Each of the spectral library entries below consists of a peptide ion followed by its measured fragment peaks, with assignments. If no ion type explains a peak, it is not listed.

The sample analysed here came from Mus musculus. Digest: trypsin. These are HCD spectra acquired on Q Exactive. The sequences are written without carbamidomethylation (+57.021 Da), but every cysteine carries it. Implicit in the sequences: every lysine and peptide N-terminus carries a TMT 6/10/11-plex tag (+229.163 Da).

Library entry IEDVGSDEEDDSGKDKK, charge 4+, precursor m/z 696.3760
(102.056,9) imm. E
(230.170,100) tag ion
(245.077,8) internal ED
(315.260,20) a1
(343.255,24) b1
(367.271,54) y2++
(376.276,18) y1
(450.629,78) y6+++
(472.298,20) b2
(488.971,40) y7+++
(527.314,10) y8+++
(570.328,8) y9+++
(587.324,96) b3
(613.342,15) y10+++
(617.347,9) internal DSGK
(675.440,24) y6++
(686.393,16) b4
(691.871,7) p-H2O++++
(692.122,12) p-NH3++++
(692.374,9) p-NH3++++ isotope
(699.703,8) y13+++
(732.953,9) y7++
(733.533,14) y2
(743.414,13) b5
(790.467,8) y8++
(854.990,7) y9++
(945.473,33) b7
(1318.587,8) b10
Assignment confidence: near certain

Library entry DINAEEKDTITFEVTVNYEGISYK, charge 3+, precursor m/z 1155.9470
(120.081,15) imm. F
(136.076,15) imm. Y
(230.170,100) tag ion
(345.197,78) b1
(376.276,67) y1
(430.286,14) a2
(458.282,14) b2
(539.340,40) y2
(572.324,28) b3
(626.372,93) y3
(629.855,13) b7++
(643.361,13) b4
(687.369,88) b8++
(728.888,14) b9-H2O++
(737.894,26) b9++
(738.394,30) b9++ isotope
(739.453,12) y4
(772.406,14) b5
(794.435,34) b10++
(796.477,52) y5
(835.953,32) b11-H2O++
(844.962,22) b11++
(901.451,12) b6
(909.489,21) b12-H2O++
(918.493,19) b12++
(918.995,25) b12++ isotope
(925.519,25) y6
(983.014,62) b13++
(1032.551,13) b14++
(1033.054,19) b14++ isotope
(1074.066,23) b15-H2O++
(1088.581,18) y7
(1202.627,18) y8
Assignment confidence: near certain